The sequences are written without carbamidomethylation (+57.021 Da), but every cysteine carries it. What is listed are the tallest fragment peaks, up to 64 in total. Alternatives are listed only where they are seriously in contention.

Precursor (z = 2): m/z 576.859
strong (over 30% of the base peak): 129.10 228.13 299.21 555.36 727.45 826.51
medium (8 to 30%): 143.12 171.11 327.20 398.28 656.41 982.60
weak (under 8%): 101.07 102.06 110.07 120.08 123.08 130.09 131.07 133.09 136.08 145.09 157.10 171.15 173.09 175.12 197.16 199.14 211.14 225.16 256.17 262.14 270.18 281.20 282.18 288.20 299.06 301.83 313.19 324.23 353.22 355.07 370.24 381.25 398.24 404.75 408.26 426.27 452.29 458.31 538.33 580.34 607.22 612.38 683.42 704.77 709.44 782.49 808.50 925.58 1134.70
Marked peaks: 175.12 y1 +R, 288.20 y2 +L, 458.31 y4 +GI, 555.36 y5 +P, 656.41 y6 +T, 727.45 y7 +A, 826.51 y8 +V, 925.58 y9 +V, 982.60 y10 +G, 171.11 b2 +GL, 228.13 b3 +G, 327.20 b4 +V, 426.27 b5 +V, 538.33 y5-NH3, 709.44 y7-H2O, 808.50 y8-H2O, 404.75 y8-H2O^2, 408.26 b5-H2O, 580.34 b7-H2O, 143.12 a2, 299.21 a4, 398.28 a5, 129.10 int. GV-CO, 157.10 int. GV, 171.15 int. VV-CO, 173.09 int. AT, 199.14 int. VV, 256.17 int. GVV, 270.18 int. LGV, 381.25 int. PGIL
Plausible peptides:
1. GLGVVATPGILR 99%
PTMs: none; Matched intensity: 86%; Bonds covered: 9 of 11; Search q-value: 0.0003; Protein match: Large ribosomal subunit protein bL9 (rplI, P42352); Species: Synechocystis sp.; Measured neutral mass: 1151.703 Da; Residues the ladder does not order: G1-L2, G9-I10

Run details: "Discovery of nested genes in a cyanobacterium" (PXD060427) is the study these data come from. The analysed material came from Synechocystis sp. PCC 6803. Sample details: strain: PCC 6803; material: cells; genotype: wild type with plasmid pVZ322S expressing Slr1079-3xFLAG; treatment: bait: Slr1079-3xFLAG; time: 24 h after rhamnose induction; medium: CD medium (high-density cultivation); extract: anti-FLAG co-immunoprecipitation eluate. Proteolytic enzyme: trypsin. The measurements were made on Q Exactive HF. Multiply charged fragments may be listed at their singly charged m/z, since the data were charge-deconvoluted.